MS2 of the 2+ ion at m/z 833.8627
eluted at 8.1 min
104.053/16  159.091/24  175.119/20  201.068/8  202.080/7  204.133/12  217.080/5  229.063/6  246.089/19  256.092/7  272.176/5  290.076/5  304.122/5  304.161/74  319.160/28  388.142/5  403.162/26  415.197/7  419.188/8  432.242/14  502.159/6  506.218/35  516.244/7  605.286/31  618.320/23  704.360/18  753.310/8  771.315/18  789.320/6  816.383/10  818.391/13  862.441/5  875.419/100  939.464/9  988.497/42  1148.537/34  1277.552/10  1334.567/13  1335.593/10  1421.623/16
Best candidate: MNSGEC(+57.02)LGNVVSDER (confidence 0.99)
Formula: C64H107N21O27S2
Calculated mass: 1665.7087 Da
Error: +1.3 ppm
Explained intensity: 67%
Bond coverage: 11 of 14
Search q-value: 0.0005
Observed mass: 1665.711 Da
Order not fixed by the main ion series: M1-N2, S3-E5
Peak assignments:
175.119 y1
304.161 y2
419.188 y3
506.218 y4
605.286 y5
704.360 y6
818.391 y7
875.419 y8
988.497 y9
1148.537 y10
1421.623 y13
246.089 b2
229.063 b2-NH3
502.159 b5-NH3
202.080 int NS
388.142 int NSGE
403.162 int EC(+57.02)L
104.053 imm(M)

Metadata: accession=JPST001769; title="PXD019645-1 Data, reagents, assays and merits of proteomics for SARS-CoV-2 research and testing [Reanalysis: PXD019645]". The data also served to build spectral libraries for DIA and PRM assays of SARS-CoV-2 proteins. enzyme=trypsin. For these measurements the instrument was Orbitrap Fusion Lumos.